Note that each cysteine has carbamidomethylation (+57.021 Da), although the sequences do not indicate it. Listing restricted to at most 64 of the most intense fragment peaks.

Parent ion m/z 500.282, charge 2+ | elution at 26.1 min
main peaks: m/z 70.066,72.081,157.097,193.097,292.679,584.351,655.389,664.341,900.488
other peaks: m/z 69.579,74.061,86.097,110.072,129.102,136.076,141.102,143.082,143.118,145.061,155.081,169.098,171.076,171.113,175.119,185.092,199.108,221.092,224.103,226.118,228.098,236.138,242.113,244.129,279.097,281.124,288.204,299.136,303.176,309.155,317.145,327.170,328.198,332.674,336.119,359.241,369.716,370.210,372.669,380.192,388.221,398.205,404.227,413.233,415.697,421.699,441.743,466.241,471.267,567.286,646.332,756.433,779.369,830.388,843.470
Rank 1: VGSTAPQALR
Probability: 99%
Could also be: -
Formula: C42H74N14O14
Theoretical neutral mass: 998.5509 Da
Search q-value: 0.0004
Measured neutral mass: 998.549 Da
Residues whose order the peaks leave open: P6-Q7
Fragment assignments: 70.066 imm P, 72.081 imm V, 74.061 imm T, 86.097 imm L/I, 129.102 a(2), 141.102 internal-AP-CO, 145.061 internal-GS, 157.097 b(2), 169.098 internal-AP, 175.119 y(1), 226.118 b(3)-H2O, 244.129 b(3), 288.204 y(2), 292.679 y(5)++, 317.145 internal-GSTA, 327.170 b(4)-H2O, 328.198 y(6)++, 359.241 y(3), 369.716 y(7)-H2O++, 370.210 y(7)-NH3++, 398.205 b(5)-H2O, 413.233 y(8)-H2O++, 441.743 y(9)-H2O++, 584.351 y(5), 655.389 y(6), 756.433 y(7), 843.470 y(8), 900.488 y(9)

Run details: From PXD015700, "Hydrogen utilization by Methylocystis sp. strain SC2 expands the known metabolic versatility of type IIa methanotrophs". The sample under study is from Methylocystis hydrogenophila. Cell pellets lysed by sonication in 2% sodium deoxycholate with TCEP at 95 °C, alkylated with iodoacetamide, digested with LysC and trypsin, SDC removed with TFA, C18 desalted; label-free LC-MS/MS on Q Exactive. Sample details: strain: SC2; material: cells. Digested with trypsin. Mass spectrometer: Q Exactive.